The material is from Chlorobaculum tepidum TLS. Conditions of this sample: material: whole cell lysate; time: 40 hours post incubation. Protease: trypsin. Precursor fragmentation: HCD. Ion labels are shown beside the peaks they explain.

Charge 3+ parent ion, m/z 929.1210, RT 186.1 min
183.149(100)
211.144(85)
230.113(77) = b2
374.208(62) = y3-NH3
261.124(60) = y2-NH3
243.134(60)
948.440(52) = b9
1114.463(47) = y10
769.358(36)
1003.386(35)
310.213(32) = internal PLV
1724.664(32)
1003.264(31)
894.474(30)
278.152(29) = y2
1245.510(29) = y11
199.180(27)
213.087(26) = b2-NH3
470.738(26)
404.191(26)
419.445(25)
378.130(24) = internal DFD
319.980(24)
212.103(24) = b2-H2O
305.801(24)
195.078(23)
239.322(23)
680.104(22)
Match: TQVSFDAQAPLVGILMGSDSDFDIMK 60%